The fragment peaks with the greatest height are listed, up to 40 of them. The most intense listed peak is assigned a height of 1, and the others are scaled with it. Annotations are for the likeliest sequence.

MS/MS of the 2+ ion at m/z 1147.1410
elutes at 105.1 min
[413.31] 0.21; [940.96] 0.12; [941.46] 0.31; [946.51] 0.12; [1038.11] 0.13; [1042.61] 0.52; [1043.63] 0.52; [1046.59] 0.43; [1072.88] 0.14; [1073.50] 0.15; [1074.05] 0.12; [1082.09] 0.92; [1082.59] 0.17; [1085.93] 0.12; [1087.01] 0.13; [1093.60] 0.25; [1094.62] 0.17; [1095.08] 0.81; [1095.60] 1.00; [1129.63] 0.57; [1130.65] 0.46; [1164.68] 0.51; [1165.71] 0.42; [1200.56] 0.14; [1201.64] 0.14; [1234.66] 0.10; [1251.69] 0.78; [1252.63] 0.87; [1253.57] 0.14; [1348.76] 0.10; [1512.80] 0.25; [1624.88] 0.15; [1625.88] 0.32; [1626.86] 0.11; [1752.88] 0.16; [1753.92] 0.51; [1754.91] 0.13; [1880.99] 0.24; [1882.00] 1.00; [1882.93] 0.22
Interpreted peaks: 413.31: y4; 1042.61: y9; 1129.63: y10 +S; 1200.56: y11 +A; 946.51: b6; 1093.60: b7 +F; 1164.68: b8 +A; 1251.69: b9 +S; 1348.76: b10 +P; 1624.88: b12 +YL; 1752.88: b13 +Q; 1880.99: b14 +Q; 1234.66: b9-NH3; 1094.62: b7 isotope; 1130.65: y10 isotope; 1165.71: b8 isotope
Top candidate: [TMTpro]-LVVDNTFASPYLQQPLAL 90%
Modified residues: a TMTpro tag on the N-terminus
Monoisotopic mass: 2292.2690 Da
Matched intensity: 36%
Bonds covered: 8 of 17
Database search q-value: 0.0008
Precursor neutral mass: 2292.267 Da
Cleavage: one end was not made by the enzyme
Residues whose order the peaks leave open: L1-T6, Y11-L12, P15-L18

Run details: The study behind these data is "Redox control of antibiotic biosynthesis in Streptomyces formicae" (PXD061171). Sample source (organism): Streptomyces formicae. enzyme=trypsin. The instrument was Orbitrap Eclipse, and the fragmentation method was CID. Fragment tolerance: 0.5 m/z.